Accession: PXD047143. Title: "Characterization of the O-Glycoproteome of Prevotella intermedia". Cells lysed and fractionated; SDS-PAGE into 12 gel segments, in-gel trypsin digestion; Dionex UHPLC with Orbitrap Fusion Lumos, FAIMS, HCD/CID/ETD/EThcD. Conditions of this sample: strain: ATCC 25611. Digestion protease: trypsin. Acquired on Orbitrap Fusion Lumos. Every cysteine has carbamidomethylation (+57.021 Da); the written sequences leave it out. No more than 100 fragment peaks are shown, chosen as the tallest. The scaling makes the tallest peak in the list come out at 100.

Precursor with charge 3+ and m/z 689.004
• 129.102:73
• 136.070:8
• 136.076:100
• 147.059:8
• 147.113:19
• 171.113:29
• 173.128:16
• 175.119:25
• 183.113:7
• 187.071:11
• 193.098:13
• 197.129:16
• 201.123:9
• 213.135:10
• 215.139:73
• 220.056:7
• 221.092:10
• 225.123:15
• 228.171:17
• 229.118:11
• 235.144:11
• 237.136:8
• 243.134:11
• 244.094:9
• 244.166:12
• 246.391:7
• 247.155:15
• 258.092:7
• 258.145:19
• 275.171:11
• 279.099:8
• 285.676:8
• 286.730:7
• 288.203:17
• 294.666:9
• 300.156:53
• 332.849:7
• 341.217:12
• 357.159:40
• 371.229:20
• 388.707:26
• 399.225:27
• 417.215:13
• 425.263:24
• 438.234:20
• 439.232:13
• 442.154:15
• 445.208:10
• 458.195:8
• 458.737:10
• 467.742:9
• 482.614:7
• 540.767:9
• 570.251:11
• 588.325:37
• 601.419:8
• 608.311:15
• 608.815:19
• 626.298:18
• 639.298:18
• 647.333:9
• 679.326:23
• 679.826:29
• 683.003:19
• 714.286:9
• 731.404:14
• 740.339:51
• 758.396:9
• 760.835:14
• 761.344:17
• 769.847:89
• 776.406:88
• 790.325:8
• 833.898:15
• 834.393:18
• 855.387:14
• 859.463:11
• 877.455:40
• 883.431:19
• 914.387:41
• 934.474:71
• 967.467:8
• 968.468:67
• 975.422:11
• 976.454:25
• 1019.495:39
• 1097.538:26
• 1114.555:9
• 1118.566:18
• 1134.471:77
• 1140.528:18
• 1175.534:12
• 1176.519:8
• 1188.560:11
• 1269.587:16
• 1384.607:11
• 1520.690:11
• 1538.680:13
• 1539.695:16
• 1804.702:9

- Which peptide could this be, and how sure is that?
  #1 LGEVKPGN(deam)GDYGTSTYHIR, probability 95%

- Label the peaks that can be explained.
  136.076 immonium Y | 171.113 b2 | 175.119 y1 | 187.071 int. GE | 193.098 int. YG-CO | 201.123 int. EV-CO | 213.135 y3^2 | 221.092 int. YG | 228.171 int. VK | 229.118 int. EV | 279.099 int. DY | 288.203 y2 | 294.666 y4^2 | 300.156 b3 | 371.229 a4 | 388.707 y6^2 | 399.225 b4 | 425.263 y3 | 439.232 y7^2 | 442.154 int. PGN(deam)GD | 458.737 y8-H2O^2 | 467.742 y8^2 | 588.325 y4 | 626.298 y11-H2O^2 | 683.003 precursor-H2O^3 | 758.396 y6-H2O | 760.835 y14-H2O^2 | 761.344 y14-H2O^2 13C | 769.847 y14^2 | 776.406 y6 | 833.898 y15^2 | 834.393 y15^2 13C | 877.455 y7 | 883.431 y16^2 | 934.474 y8 | 968.468 b10 | 976.454 y18^2 | 1097.538 y9 | 1188.560 b12 | 1269.587 y11 | 1384.607 y12 | 1520.690 y14-H2O | 1538.680 y14 | 1539.695 y14 13C